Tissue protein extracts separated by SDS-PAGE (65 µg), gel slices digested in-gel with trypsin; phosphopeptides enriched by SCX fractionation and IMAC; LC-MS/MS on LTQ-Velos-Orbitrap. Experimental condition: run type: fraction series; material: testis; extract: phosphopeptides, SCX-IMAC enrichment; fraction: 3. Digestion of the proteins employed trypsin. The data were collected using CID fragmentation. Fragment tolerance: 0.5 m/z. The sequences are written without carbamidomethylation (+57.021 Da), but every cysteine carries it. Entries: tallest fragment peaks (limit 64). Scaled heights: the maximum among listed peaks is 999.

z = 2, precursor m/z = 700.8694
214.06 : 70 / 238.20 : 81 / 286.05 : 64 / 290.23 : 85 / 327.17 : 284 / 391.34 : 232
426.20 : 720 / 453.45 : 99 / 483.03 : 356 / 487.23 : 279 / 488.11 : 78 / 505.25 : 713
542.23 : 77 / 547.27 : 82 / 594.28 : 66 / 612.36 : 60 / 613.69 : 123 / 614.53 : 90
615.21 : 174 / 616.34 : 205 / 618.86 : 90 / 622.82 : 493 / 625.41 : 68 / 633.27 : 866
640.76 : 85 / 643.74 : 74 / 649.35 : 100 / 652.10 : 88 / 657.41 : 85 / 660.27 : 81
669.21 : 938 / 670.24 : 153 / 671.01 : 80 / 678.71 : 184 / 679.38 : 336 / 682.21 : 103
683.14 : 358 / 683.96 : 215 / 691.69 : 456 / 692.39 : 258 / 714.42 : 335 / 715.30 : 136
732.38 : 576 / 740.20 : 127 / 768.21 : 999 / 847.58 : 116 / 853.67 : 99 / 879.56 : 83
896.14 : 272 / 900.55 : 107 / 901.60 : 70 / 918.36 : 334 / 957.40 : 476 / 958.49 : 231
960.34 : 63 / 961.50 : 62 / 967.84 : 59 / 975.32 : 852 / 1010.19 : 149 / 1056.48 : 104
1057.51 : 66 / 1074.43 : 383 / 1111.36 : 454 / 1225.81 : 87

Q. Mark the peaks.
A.
- 290.23: y2 +DR
- 391.34: y3 +T
- 505.25: y4 +N
- 633.27: y5 +Q
- 732.38: y6 +V
- 918.36: y7 +W
- 975.32: y8 +G
- 1074.43: y9 +V
- 594.28: y10^2 +L
- 622.82: y11^2 +G
- 214.06: b2 +[Carbamyl]-LG
- 327.17: b3 +L
- 426.20: b4 +V
- 483.03: b5 +G
- 669.21: b6 +W
- 768.21: b7 +V
- 1111.36: b10 +QNT
- 487.23: y4-18
- 615.21: y5-18
- 1056.48: y9-18
- 691.69: parent-18^2
- 670.24: b6+i

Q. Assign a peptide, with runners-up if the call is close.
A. [Carbamyl]-LGLVGWVQNTDR (prob. 90%)